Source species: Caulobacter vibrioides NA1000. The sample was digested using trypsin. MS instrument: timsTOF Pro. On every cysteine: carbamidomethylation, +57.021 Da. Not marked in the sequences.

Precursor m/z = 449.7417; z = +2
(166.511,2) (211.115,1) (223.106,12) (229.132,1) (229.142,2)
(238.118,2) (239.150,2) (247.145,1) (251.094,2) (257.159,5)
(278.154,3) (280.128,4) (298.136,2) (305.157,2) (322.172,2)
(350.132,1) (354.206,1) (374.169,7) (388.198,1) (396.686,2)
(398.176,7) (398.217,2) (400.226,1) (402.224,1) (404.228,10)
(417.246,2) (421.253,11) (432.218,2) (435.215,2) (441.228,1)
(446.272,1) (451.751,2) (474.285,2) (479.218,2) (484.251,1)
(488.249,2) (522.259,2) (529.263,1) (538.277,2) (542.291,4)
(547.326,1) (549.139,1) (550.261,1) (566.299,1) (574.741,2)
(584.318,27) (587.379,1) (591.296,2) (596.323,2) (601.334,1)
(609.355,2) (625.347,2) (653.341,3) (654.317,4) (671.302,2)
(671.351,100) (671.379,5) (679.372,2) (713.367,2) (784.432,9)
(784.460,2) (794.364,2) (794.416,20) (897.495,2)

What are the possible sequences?
NLSYFVR
Match probability: 99%

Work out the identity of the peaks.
{"internal FV": 247.145, "y2-NH3": 257.159, "b3-NH3": 298.136, "y3-NH3": 404.228, "y3": 421.253, "precursor-NH3++": 441.228, "y4": 584.318, "y5-H2O": 653.341, "y5-NH3": 654.317, "y5": 671.351, "y6": 784.432}

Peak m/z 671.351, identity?
The peak at m/z 671.351 comes from y5, that is, the last 5 residues (SYFVR), charge 1+.

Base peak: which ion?
For m/z 671.351, the assignment is y5: the last 5 residues (SYFVR), charge 1+.

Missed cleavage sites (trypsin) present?
Zero.

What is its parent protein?
Methane oxygenase, PmoA family (CCNA_01600, A0A0H3C711), residues 115 to 121.